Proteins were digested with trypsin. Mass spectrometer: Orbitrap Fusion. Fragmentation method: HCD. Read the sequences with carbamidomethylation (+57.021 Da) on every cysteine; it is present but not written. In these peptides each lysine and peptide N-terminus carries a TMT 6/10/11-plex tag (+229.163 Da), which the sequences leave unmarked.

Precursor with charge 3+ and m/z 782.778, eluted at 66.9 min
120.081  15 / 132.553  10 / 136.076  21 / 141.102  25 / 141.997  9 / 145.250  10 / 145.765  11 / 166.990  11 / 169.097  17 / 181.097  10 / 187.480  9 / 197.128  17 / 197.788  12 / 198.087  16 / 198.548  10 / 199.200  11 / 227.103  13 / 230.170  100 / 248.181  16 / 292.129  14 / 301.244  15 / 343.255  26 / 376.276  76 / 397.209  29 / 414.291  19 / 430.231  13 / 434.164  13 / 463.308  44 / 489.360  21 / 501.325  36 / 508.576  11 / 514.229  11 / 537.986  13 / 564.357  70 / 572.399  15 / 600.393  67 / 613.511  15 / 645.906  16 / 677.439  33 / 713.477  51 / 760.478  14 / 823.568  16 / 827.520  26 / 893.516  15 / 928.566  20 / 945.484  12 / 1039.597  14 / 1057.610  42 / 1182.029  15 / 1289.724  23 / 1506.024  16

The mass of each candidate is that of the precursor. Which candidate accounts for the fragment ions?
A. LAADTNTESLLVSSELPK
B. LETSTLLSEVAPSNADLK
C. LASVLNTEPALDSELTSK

LASVLNTEPALDSELTSK, listed as C. For the b and y ions, the match counts are 3 for A, 3 for B and 14 for C.

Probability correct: 0.99
Peak assignments: 141.10 is int PA-CO, 169.10 is int PA, 227.10 is int EP, 230.17 is cleaved tag, 343.26 is b1, 376.28 is y1, 397.21 is int PALD, 414.29 is b2, 463.31 is y2, 501.33 is b3, 564.36 is y3, 572.40 is a4, 600.39 is b4, 677.44 is y4, 713.48 is b5, 827.52 is b6, 893.52 is y6, 928.57 is b7, 1039.60 is b8-H2O, 1057.61 is b8, 1289.72 is y10